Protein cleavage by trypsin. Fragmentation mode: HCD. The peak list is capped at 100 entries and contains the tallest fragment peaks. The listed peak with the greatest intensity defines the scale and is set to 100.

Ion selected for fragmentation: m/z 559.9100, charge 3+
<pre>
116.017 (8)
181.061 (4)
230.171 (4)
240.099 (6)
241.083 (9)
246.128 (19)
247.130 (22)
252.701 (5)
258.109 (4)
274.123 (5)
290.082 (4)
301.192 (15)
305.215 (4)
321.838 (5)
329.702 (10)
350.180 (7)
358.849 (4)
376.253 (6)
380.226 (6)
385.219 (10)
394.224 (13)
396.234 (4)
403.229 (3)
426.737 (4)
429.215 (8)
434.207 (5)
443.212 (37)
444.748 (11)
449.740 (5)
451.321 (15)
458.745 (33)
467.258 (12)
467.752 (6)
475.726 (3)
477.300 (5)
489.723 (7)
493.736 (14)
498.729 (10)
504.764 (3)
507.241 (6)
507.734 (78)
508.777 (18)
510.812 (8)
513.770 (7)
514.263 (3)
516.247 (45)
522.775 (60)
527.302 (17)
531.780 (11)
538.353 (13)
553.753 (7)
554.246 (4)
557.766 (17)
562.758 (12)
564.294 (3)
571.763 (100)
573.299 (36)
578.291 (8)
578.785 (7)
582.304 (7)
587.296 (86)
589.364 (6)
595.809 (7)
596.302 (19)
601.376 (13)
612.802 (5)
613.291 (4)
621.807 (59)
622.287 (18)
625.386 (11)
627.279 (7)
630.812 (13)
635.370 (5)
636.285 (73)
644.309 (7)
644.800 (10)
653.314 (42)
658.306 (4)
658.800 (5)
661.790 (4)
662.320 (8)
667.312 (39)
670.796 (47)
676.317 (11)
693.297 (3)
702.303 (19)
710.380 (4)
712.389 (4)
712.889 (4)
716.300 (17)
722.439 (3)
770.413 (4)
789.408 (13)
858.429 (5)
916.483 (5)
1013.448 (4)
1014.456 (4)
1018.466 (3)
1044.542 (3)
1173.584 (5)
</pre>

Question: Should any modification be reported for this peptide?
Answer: Yes. The peptide carries the following: a TMTpro tag on the N-terminus, phosphorylation on S3 and carbamidomethylation on C9.

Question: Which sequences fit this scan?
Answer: [+304.2071]-RAS[+79.9663]GEEQEC[+57.0215]LD
Reliability: 0.99

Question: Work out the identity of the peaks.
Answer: 571.76 b7++ | 587.30 b8-H3PO4++ | 507.73 b6++ | 636.29 b8++ | 522.78 b7-H3PO4++ | 667.31 b9-H3PO4++ | 443.21 b5++ | 458.75 b6-H3PO4++ | 247.13 y2 | 246.13 internal C[+57.0215]L-CO | 716.30 b9++ | 301.19 b3-H3PO4++ | 394.22 b5-H3PO4++ | 601.38 b3-H3PO4 | 562.76 b7-H2O++ | 498.73 b6-H2O++ | 329.70 b4-H3PO4++ | 627.28 b8-H2O++ | 350.18 b3++ | 240.10 internal EQ-H2O | 434.21 b5-H2O++ | 274.12 internal C[+57.0215]L | 916.48 b6-H3PO4 | 1173.58 b8-H3PO4 | 1014.46 b6 | 305.22 whole tag | 290.08 internal EC[+57.0215] | 258.11 internal EQ | 1044.54 b7-H3PO4

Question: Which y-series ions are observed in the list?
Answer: y2.

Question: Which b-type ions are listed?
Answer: b3, b5, b6, b7, b8 and b9.

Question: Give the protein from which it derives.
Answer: Purine-rich element-binding protein gamma (Purg, Q8R4E6), residues 340 to 350.